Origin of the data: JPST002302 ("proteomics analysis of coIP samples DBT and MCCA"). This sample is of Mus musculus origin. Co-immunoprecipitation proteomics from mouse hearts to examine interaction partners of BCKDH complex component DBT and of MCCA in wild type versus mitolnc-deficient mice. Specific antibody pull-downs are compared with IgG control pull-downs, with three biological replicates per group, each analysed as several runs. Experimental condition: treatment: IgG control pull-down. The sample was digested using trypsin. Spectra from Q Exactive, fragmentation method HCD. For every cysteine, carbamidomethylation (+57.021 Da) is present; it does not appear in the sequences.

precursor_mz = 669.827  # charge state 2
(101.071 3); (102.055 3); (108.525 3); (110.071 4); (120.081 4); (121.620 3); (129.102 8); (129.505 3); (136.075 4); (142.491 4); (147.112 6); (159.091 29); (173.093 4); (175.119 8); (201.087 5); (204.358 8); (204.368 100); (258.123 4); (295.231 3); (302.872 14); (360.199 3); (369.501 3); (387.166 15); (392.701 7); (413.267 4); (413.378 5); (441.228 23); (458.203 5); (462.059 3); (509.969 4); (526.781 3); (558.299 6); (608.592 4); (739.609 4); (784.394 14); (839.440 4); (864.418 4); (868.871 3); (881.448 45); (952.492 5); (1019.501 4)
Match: AEWAPPESAAGPR
Confidence: 99%
Chemical formula: C59H87N17O19 | Calculated mass: 1337.6364 Da | Bond coverage: 6 of 12 | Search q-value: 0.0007 | From protein: Xaa-Arg dipeptidase (Pm20d2, A3KG59) | Residues: 88-100 | Neutral mass: 1337.639 Da | Order not fixed by the main ion series: A1-E2, P6-E7, S8-P12
Fragment ions:
102.055,imm. E
159.091,imm. W
173.093,a(2)
175.119,y(1)
201.087,b(2)
258.123,int WA
387.166,b(3)
392.701,y(8)^2+
441.228,y(9)^2+
458.203,b(4)
558.299,y(6)
784.394,y(8)
864.418,y(9)-NH3
881.448,y(9)
952.492,y(10)